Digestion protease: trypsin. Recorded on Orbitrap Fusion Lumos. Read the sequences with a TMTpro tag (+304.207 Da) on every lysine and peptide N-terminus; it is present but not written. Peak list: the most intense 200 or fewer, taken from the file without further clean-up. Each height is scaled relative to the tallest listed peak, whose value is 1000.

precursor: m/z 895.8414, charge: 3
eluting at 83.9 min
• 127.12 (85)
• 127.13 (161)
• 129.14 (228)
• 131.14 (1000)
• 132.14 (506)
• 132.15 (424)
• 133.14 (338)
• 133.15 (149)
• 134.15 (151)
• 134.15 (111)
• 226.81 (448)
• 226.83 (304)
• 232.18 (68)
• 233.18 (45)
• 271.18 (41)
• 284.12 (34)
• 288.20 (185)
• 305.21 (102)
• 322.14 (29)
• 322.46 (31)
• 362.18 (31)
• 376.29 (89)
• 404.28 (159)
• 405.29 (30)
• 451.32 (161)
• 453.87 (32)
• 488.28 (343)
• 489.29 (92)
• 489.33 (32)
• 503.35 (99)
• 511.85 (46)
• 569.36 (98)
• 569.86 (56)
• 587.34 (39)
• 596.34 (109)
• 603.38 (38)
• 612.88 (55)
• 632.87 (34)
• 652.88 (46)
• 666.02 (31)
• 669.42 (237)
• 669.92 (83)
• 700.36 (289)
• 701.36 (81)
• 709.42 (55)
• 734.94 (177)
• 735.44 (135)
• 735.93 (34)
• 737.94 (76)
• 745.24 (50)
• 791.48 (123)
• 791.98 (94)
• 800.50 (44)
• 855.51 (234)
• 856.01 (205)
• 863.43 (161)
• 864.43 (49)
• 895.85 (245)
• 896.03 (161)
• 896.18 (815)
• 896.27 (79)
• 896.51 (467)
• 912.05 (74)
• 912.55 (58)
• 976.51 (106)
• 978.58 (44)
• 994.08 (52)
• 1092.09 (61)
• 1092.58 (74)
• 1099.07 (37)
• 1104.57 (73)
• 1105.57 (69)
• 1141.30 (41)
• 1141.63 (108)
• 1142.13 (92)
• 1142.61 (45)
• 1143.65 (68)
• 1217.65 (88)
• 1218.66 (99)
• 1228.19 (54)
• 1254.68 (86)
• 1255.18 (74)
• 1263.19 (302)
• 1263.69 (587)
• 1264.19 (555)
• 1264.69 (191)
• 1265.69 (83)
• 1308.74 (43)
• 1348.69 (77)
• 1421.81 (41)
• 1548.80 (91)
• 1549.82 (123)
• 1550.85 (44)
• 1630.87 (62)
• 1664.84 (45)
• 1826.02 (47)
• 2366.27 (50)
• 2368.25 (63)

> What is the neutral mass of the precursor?
2684.502 Da, where the mass equals 3 times (m/z − 1.00728).

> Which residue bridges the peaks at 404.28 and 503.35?
That is a gap of 99.07, so it matches valine (V) (residue mass 99.07).

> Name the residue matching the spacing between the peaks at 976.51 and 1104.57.
Observed 128.06, residue mass 128.06, matched to glutamine (Q).

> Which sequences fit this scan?
VVSKDSLMLQLYPDAELR
Chance of being right: 0.99

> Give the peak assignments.
reporter = 131.14; reporter = 132.14; reporter = 132.15; y4 = 488.28; reporter = 133.14; y6 = 700.36; b7^2 = 669.42; b10^2 = 855.51; reporter = 129.14; b10^2+i = 856.01; y2 = 288.20; b8^2 = 734.94; reporter = 127.13; y7 = 863.43; b1 = 404.28; reporter = 134.15; reporter = 133.15; b8^2+i = 735.44; b9^2 = 791.48; reporter = 134.15; y17^2 = 1141.63; y8 = 976.51; intact tag = 305.21; y10+i = 1218.66; b2 = 503.35; b5^2 = 569.36; b9^2+i = 791.98; y4+i = 489.29; y17^2+i = 1142.13; y13 = 1548.80; a1 = 376.29; y10 = 1217.65; reporter = 127.12; b7^2+i = 669.92; y6+i = 701.36; y11 = 1348.69; b11^2 = 912.05; y16^2+i = 1092.58; y9 = 1104.57; y9+i = 1105.57; y16^2 = 1092.09; b11^2+i = 912.55; b5^2+i = 569.86; b6^2 = 612.88; y7+i = 864.43; b4^2 = 511.85; y2-NH3 = 271.18; int(PDA) = 284.12; b8^2+2i = 735.93